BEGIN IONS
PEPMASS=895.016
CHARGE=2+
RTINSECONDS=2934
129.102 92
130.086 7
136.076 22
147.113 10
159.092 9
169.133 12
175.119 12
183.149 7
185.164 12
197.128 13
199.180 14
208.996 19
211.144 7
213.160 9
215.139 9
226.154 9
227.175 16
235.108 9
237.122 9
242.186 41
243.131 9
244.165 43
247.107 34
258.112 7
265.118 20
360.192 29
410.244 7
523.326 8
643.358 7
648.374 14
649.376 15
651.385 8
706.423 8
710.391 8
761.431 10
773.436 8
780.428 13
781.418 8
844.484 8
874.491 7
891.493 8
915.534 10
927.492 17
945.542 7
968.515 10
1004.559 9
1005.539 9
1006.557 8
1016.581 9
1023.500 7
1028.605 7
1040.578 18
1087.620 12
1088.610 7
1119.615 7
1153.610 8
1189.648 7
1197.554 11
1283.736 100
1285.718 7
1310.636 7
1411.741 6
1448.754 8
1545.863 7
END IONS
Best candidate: YTLKPVAAALQEFLPK
Confidence: 0.99
Intensity explained: 63% | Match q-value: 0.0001 | Protein: Phosphoglycerate kinase (TGGT1_318230, S7VZ21) | Precursor neutral mass: 1788.017 Da | Order taken from the database: Y1-T2, P5-V6, Q11-E12, F13-L14
Interpreted peaks: 129.102 = y1-H2O; 130.086 = y1-NH3; 136.076 = Y immonium; 147.113 = y1; 169.133 = internal-PV-CO; 183.149 = internal-LP-CO; 197.128 = internal-PV; 211.144 = internal-LP; 215.139 = internal-TL; 226.154 = y2-H2O; 237.122 = a2; 242.186 = internal-LK; 244.165 = y2; 247.107 = b2-H2O; 265.118 = b2; 360.192 = b3-H2O; 523.326 = internal-PVAAAL; 643.358 = b12++; 706.423 = y13++; 761.431 = y6; 773.436 = b14++; 844.484 = b8; 874.491 = y7; 915.534 = b9; 945.542 = y8; 1016.581 = y9; 1028.605 = b10; 1087.620 = y10; 1283.736 = y12; 1285.718 = b12; 1545.863 = b14

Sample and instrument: Taxonomy: Toxoplasma gondii GT1. Experimental condition: material: tachyzoites. enzyme=trypsin. The peptides were measured on Q Exactive.